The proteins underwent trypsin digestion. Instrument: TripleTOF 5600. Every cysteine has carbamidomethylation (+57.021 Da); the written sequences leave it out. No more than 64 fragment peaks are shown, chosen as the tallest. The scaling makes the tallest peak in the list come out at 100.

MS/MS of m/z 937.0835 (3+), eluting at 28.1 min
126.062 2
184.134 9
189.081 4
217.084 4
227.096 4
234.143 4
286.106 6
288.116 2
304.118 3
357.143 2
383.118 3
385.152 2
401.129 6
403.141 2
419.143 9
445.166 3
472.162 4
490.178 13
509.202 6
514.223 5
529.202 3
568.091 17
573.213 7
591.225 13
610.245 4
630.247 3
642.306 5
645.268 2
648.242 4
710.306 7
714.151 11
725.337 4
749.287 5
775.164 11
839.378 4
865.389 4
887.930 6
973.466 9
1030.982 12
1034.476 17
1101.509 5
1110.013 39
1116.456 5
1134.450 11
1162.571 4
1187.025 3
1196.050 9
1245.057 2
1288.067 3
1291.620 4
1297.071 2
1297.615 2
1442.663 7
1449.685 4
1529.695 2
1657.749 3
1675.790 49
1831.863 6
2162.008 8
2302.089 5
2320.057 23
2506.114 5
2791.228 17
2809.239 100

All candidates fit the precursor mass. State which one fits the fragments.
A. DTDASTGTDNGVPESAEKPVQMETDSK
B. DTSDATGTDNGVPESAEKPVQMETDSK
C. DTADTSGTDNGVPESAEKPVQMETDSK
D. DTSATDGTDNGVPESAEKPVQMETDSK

The answer is B.

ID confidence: 0.99
Marked peaks: 2809.24 precursor; 1675.79 y15; 1110.01 y21(2+); 2320.06 y22; 1034.48 y9; 490.18 b5; 591.23 b6; 1030.98 y19(2+); 1134.45 b12; 973.47 y18(2+); 419.14 b4; 1196.05 y23(2+); 2162.01 y20; 573.21 b6-H2O; 710.31 y6; 286.11 b3-H2O; 1831.86 y17; 401.13 b4-H2O; 887.93 y16(2+); 642.31 int PESAEK; 749.29 b8; 1116.46 b12-H2O; 1101.51 y21-NH3(2+); 2302.09 y22-H2O; 2506.11 y24; 1449.69 y13; 725.34 y13(2+); 1291.62 y11; 472.16 b5-H2O; 217.08 b2; 234.14 y2; 648.24 b7; 1162.57 y10; 1288.07 y25-H2O(2+); 1657.75 y15-H2O; 304.12 b3; 630.25 b7-H2O; 1187.03 y23-H2O(2+); 1245.06 y24-NH3(2+); 1297.07 y25(2+)